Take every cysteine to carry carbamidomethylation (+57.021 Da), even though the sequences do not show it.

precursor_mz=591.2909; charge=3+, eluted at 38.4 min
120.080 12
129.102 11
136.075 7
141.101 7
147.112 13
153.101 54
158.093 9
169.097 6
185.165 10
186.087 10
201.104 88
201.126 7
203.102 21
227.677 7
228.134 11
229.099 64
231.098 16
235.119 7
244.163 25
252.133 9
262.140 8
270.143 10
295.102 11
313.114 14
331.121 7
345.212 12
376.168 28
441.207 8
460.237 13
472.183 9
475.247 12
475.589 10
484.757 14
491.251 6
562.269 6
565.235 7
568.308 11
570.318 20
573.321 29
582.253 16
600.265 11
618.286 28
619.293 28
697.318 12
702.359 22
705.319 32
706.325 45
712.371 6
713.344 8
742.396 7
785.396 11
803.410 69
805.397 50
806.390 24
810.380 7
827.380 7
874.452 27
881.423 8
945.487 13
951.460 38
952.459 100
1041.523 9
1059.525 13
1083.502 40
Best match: ESNPATINAATELDTPK (99%)
Monoisotopic mass: 1770.8636 Da | Bond coverage: 12 of 16 | Protein match: Tenascin (TNC, P24821) | Location: 973-989 | Organism: Homo sapiens | Measured neutral mass: 1770.851 Da | Order taken from the database: E1-N3, P4-T6
Fragment matches: 803.41: y7, 951.46: b10-H2O, 573.32: y5, 874.45: y8, 244.16: y2, 702.36: y6, 582.25: b6-H2O, 313.11: b3-H2O, 1059.53: y10, 147.11: y1, 460.24: y4, 945.49: y9, 345.21: y3, 600.27: b6, 785.40: y7-H2O, 568.31: internal-PATINA, 129.10: y1-H2O, 270.14: internal-PAT, 1041.52: y10-H2O, 252.13: internal-PAT-H2O, 713.34: b7, 827.38: b8, 331.12: b3, 712.37: y14-H2O²⁺

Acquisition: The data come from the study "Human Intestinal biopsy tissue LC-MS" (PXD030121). The sample is from Homo sapiens. Sample conditions: material: colon biopsy tissue; clinical group: severe ulcerative colitis; treatment: none (no infliximab history). Proteins were proteolysed with trypsin. Peptides were fragmented with HCD and the spectra were recorded on Orbitrap Exploris 480.